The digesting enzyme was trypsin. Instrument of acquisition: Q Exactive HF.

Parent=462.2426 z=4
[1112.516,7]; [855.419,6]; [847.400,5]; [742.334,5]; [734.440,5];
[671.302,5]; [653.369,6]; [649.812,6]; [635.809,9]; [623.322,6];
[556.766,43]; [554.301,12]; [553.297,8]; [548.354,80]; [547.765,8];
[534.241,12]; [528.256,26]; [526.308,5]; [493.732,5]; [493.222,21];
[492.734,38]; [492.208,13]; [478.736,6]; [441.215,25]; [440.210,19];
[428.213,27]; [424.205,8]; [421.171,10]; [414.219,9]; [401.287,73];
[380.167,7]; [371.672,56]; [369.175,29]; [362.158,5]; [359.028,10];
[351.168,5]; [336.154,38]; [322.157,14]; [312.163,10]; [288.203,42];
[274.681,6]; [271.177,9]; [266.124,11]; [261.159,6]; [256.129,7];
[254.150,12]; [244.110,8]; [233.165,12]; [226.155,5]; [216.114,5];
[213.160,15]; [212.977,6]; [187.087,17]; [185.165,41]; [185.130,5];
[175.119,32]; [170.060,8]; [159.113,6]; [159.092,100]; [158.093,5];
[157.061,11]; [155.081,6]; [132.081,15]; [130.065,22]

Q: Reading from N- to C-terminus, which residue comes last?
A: Arginine, i.e. R.

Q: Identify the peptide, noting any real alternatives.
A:
* HQNPGHALEAGWFLLR (prob. 0.99)

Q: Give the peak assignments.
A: immonium W 159.09, y4 548.35, y3 401.29, b7²⁺ 371.67, b11²⁺ 556.77, y2 288.20, b9²⁺ 492.73, b6²⁺ 336.15, y1 175.12, b8²⁺ 428.21, b10²⁺ 528.26, int. FL-CO 233.17, b5 534.24, b2 266.12, y2-NH3 271.18, int. GW 244.11, b11-H2O²⁺ 547.77, b11 1112.52, b3 380.17, int. PG 155.08, y4²⁺ 274.68, b8 855.42, int. FL 261.16, b6 671.30, int. GW-CO 216.11, y1-NH3 158.09, b7 742.33, y5 734.44, int. AL 185.13, b3-H2O 362.16

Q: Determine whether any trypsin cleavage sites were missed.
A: Count: 0.

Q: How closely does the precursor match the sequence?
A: Using the theoretical m/z of 462.2431, one obtains an error of -1.2 ppm.

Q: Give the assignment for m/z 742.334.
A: m/z: 742.334 | Ion: b7 | Description: the first 7 residues (HQNPGHA), charge 1+